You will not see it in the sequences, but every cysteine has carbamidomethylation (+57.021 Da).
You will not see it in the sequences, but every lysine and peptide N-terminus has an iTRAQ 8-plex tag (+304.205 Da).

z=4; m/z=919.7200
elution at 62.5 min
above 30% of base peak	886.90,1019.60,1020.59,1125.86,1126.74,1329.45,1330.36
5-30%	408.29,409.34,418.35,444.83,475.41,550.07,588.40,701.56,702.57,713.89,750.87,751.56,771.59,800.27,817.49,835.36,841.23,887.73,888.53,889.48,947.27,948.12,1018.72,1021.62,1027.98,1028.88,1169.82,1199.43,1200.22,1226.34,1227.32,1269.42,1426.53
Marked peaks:
y3	409.34
y13^2	841.23
y15^2	947.27
y18^2	1125.86
y18^3	750.87
y19^2	1199.43
y21^2	1329.45
y21^3	886.90
b5	835.36
b5^2	418.35
b7	1019.60
b10	1426.53
b10^2	713.89
b5-18	817.49
b6-18	888.53
b7 13C	1020.59
Assignment: GEEQSAIPYFPFIPDQPFRVEILCEHPR
Match probability: 0.90
Mods: only the fixed ones
Elemental formula: C162[13C]7H251N42[15N]O47S
Mass error: +0.3 ppm
Intensity explained: 60%
Bond coverage: 7 of 27
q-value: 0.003

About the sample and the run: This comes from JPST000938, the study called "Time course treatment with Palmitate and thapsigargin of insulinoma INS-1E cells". The sample originates from Rattus rattus. Recorded for this sample: material: INS-1E insulinoma cells; strain: INS-1E. The proteins had been digested by trypsin. MS/MS on LTQ Orbitrap Velos, fragmentation by CID. The fragment scans are low resolution (about ±0.5 m/z).